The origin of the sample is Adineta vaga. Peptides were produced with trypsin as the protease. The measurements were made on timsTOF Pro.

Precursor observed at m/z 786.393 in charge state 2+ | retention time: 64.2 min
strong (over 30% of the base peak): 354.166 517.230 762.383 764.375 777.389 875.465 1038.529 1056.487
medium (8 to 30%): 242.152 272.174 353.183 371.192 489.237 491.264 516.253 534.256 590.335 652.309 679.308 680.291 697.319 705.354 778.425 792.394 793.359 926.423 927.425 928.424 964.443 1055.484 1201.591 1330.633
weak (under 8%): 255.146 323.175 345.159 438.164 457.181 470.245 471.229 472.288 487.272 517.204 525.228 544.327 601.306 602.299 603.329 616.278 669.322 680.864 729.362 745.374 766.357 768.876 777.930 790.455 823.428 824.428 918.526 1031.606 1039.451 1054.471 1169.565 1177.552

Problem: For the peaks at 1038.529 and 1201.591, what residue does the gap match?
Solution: Gap 163.062: tyrosine (Y), residue mass 163.063.

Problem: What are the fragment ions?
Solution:
777.389 parent-H2O++
762.383 y7
875.465 y8
1038.529 y9
517.230 b4-NH3
354.166 b3-NH3
1201.591 y10
1330.633 y11
353.183 y6++
590.335 y5
680.291 b5-NH3
697.319 b5
371.192 b3
242.152 b2
491.264 y4
705.354 y6
534.256 b4
964.443 b8-H2O
679.308 b5-H2O
792.394 b6-H2O
669.322 a5
345.159 int VNM
1177.552 b10-H2O

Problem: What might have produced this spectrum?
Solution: QIEYYLGDVNMVK
Probability: 99%

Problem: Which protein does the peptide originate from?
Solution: Uncharacterized protein (EDS130_LOCUS22601, A0A813Q7R1, Adineta ricciae), residues 84 to 96 (shared; other genes: 1).